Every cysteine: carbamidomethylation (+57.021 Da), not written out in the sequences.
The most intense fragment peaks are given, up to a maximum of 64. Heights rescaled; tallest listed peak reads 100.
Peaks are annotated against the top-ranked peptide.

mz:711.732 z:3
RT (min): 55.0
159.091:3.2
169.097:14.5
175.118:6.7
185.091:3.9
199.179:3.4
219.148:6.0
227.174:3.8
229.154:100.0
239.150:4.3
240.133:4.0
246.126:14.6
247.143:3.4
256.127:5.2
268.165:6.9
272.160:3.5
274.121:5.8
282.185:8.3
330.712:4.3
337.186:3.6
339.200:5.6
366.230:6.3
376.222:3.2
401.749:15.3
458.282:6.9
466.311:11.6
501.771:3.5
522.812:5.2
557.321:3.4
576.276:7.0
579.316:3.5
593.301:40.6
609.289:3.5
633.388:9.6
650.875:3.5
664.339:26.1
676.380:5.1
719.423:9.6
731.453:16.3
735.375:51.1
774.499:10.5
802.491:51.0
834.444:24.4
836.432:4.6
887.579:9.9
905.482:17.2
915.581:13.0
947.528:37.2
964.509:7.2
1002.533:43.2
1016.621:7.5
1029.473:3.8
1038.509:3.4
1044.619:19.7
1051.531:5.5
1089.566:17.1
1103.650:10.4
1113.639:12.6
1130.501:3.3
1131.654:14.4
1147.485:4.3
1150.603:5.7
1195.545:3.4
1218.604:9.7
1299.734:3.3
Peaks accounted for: 735.375 [y7] | 802.491 [b8] | 1002.533 [y10] | 593.301 [y5] | 664.339 [y6] | 834.444 [y8] | 1044.619 [b10] | 905.482 [y9] | 1089.566 [y11] | 731.453 [b7] | 401.749 [b8^2] | 169.097 [int PA] | 1131.654 [b11] | 915.581 [b9] | 1113.639 [b11-H2O] | 466.311 [b4] | 774.499 [a8] | 1103.650 [a11] | 887.579 [a9] | 1218.604 [y12] | 282.185 [b5^2] | 1016.621 [a10] | 576.276 [y5-NH3] | 268.165 [int PAV] | 175.118 [y1] | 366.230 [b7^2] | 339.200 [int PAVA] | 522.812 [b10^2] | 256.127 [int SPA] | 330.712 [b6^2] | 239.150 [b2-NH3] | 240.133 [int PAA] | 185.091 [int SP] | 337.186 [int PPAA] | 579.316 [int PPAAIE] | 501.771 [y10^2] | 557.321 [b11-H2O^2] | 1299.734 [b13]
Proposed sequence: VRPLPPAAIESPAVAAPAYSR
Estimated confidence: almost certain
Mods: none; Calculated monoisotopic mass: 2132.1742 Da; Bond coverage: 14 of 20; Taxon: Homo sapiens; Measured neutral mass: 2132.174 Da; Termini: one end was not made by the enzyme

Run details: Species: Homo sapiens. Experimental condition: material: saliva. The peptides come from proteins digested with trypsin. Spectra were acquired by HCD fragmentation; the instrument was Q Exactive.